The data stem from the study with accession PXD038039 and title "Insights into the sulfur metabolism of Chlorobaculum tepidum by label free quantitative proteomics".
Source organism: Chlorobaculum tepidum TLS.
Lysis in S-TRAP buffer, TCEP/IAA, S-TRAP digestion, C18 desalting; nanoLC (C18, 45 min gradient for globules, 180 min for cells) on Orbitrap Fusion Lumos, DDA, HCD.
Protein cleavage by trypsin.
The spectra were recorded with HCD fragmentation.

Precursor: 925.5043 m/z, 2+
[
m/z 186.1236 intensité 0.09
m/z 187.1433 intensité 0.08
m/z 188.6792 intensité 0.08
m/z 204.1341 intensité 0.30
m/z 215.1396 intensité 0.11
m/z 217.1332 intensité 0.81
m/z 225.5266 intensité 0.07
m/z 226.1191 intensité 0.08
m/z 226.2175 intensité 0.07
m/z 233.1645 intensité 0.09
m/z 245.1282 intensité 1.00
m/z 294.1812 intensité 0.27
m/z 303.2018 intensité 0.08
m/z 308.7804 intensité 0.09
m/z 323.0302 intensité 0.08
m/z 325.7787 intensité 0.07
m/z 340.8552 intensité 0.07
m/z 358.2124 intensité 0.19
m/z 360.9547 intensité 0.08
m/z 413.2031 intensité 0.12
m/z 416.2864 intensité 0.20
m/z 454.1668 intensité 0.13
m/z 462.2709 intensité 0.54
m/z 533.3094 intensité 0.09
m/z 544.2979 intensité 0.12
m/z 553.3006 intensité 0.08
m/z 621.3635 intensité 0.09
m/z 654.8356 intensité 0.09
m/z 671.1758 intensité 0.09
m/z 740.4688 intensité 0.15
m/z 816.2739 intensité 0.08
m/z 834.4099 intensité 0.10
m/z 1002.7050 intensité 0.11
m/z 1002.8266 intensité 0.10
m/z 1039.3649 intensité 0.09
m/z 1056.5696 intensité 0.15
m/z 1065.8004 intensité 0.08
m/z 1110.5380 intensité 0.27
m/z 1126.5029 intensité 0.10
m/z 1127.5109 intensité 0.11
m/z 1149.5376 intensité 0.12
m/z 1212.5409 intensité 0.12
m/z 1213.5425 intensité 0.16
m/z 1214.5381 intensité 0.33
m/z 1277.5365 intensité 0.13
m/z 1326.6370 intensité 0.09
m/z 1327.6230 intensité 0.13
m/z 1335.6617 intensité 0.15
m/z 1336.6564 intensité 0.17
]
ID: LSETLLHSNDPGAVLVGK
Conf.: probable, 90%
Could also be: none
PTMs: none | Precursor mass error: -0.3 ppm | Backbone bonds with an ion: 7 of 17 | From protein: LipD protein, putative (CT2049, Q8KAV2) | Taxon: Chlorobaculum tepidum | Precursor neutral mass: 1848.994 Da | Cleavage: one end was not made by the enzyme | Order taken from the database: L1-L5, L6-H7, S8-D10, P11-A13, G17-K18
Ions assigned:
| m/z | ion |
|---|---|
| 204.1341 | y2 |
| 303.2018 | y3 |
| 416.2864 | y4 |
| 740.4688 | y8 |
| 1056.5696 | y11 |
| 544.2979 | b5 |
| 1110.5380 | b10 |
| 1335.6617 | b13 |
| 186.1236 | y2-H2O |
| 413.2031 | b4-H2O |
| 1336.6564 | b13 13C |